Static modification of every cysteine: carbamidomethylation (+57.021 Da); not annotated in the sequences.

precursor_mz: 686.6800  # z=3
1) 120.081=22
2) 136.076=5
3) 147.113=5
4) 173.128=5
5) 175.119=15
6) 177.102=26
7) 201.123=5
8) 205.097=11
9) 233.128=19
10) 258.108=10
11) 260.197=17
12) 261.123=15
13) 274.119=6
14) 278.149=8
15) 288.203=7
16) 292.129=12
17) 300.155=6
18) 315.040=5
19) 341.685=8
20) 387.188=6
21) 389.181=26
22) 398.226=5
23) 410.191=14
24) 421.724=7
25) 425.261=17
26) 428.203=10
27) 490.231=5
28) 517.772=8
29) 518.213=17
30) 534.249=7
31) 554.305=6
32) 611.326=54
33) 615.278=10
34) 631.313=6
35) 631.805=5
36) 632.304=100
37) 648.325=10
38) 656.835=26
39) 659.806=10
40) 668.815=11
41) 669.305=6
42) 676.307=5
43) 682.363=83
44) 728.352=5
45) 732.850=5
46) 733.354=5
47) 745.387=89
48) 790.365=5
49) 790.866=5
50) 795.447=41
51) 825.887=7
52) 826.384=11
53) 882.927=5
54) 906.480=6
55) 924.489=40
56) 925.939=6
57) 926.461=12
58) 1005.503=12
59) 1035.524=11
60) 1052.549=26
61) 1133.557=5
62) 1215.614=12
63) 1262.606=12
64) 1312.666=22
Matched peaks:
y6 682.363
y5 611.326
y7 795.447
y8 924.489
y11^2+ 656.835
internal-PYQ 389.181
y9 1052.549
y11 1312.666
Imm-F 120.081
internal-PY-CO 233.128
y3 425.261
y1 175.119
internal-PY 261.123
y10 1215.614
internal-YQ 292.129
y9-NH3 1035.524
b6-H2O 615.278
y11-NH3^2+ 648.325
internal-QE 258.108
y6^2+ 341.685
y9-H2O^2+ 517.772
y2 288.203
y4 554.305
internal-LAD 300.155
internal-PYQEI 631.313
internal-SLAD 387.188
internal-SL-CO 173.128
internal-SL 201.123
Imm-Y 136.076
y7^2+ 398.226
ID: (+42.01)-GFSLADIPYQEIAGEHLR
Est. probability: 99%
Alternative assignments: none close
Elemental formula: C93H140N24O29 | Species: Homo sapiens | Precursor neutral mass: 2057.018 Da | Stretches of unproven order: G1-I7

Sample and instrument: The sample analysed here came from Homo sapiens. The digesting enzyme was trypsin. Tandem mass spectra were obtained by HCD.